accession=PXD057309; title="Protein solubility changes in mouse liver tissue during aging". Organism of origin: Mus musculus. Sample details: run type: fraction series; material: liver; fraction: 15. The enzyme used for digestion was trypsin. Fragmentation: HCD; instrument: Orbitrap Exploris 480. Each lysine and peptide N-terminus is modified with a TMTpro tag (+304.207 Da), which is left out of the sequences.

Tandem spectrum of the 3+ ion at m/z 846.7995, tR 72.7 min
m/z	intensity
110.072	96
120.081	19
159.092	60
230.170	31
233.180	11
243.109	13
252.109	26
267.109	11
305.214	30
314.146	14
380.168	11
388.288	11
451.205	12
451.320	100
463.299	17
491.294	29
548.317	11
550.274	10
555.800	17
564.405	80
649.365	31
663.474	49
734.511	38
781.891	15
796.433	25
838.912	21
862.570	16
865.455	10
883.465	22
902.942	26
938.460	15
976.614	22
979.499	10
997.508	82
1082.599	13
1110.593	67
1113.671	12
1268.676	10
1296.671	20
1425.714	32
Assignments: 451.320: y1 +K, 564.405: y2 +I, 663.474: y3 +V, 734.511: y4 +A, 862.570: y5 +Q, 976.614: y6 +N, 1113.671: y7 +H, 491.294: b1 +W, 548.317: b2 +G, 649.365: b3 +T, 796.433: b4 +F, 883.465: b5 +S, 997.508: b6 +N, 1110.593: b7 +L, 1296.671: b8 +W, 1425.714: b9 +E, 781.891: b10++ +H, 838.912: b11++ +N, 902.942: b12++ +Q, 938.460: b13++ +A, 865.455: b5-H2O, 979.499: b6-H2O, 463.299: a1, 1082.599: a7, 1268.676: a8, 243.109: internal-NQ, 252.109: internal-HN, 267.109: internal-EH, 314.146: internal-NQA, 380.168: internal-HNQ, 451.205: internal-HNQA, 110.072: imm(H), 120.081: imm(F), 159.092: imm(W), 305.214: cleaved tag
Best match: WGTFSNLWEHNQAVIK
Confidence: 99%
PTMs: only the fixed ones | Chemical formula: C106[13C]14H178N26[15N]4O30 | Monoisotopic mass: 2537.3676 Da | Precursor error: +3.6 ppm | Bonds covered: 15 of 15 | Organism: Mus musculus